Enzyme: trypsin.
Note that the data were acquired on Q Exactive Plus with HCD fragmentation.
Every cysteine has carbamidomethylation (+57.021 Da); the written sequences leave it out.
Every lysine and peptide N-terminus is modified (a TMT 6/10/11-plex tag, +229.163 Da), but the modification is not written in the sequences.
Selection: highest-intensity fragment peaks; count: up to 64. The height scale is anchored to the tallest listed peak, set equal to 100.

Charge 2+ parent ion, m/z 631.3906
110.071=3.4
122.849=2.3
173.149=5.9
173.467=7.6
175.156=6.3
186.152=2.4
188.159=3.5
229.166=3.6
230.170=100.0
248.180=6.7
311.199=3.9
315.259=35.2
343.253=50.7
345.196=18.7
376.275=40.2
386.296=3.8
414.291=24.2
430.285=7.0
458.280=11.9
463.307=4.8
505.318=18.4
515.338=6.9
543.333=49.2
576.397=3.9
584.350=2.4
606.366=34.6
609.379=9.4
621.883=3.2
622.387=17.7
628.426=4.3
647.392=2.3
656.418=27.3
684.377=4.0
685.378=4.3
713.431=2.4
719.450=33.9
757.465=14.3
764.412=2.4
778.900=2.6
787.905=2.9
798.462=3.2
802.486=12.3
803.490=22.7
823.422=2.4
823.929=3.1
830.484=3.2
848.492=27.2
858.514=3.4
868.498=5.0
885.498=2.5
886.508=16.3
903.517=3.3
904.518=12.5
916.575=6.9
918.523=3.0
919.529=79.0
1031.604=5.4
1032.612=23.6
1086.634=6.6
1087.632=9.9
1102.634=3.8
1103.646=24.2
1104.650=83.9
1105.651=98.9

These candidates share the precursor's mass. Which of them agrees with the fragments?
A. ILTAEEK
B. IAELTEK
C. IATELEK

Answer: B
For the b and y ions, the match counts are 7 for A, 12 for B and 9 for C.

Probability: 99%
Explained peaks:
230.170 tag ion
919.529 y6
343.253 b1
543.333 b3
376.275 y1
315.259 a1
606.366 y3
719.450 y4
656.418 b4
848.492 y5
414.291 b2
505.318 y2
622.387 precursor-H2O^2+
886.508 b6
757.465 b5
515.338 a3
868.498 b6-H2O
628.426 a4
386.296 a2
858.514 a6
830.484 y5-H2O